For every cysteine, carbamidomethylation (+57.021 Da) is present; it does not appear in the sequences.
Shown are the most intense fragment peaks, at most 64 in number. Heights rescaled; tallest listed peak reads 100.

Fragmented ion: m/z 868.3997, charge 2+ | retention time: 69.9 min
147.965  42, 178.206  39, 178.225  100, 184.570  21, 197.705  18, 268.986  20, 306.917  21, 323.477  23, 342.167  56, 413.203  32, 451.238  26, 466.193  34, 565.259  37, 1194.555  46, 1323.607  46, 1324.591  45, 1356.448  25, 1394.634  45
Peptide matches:
1. [Acetyl]-ADLAECNIK[GG]VMCR: 90%
Modifications: acetylation on the N-terminus and a diglycine remnant of ubiquitin on K9
Molecular formula: C69H118N22O24S3
Calculated mass: 1734.7851 Da
Precursor mass error: -0.2 ppm
Explained intensity: 44%
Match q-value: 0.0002
Organism: Homo sapiens
Peak labels:
147.965  42 ?, 178.206  39 ?, 178.225  100 ?, 184.570  21 ?, 197.705  18 ?, 268.986  20 ?, 306.917  21 ?, 323.477  23 ?, 342.167  56 b(3)+, 413.203  32 b(4)+, 451.238  26 ?, 466.193  34 y(3)+, 565.259  37 y(4)+, 1194.555  46 y(8)+, 1323.607  46 y(9)+, 1324.591  45 ?, 1356.448  25 ?, 1394.634  45 y(10)+

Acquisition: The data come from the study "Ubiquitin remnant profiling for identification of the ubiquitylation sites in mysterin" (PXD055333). The sample was obtained from Homo sapiens. Sample details: strain: HEK293T; material: cells; extract: K-ε-GG ubiquitin remnant peptide enrichment. The digestion used trypsin. MS2 spectra: HCD, acquired on Orbitrap Fusion Lumos.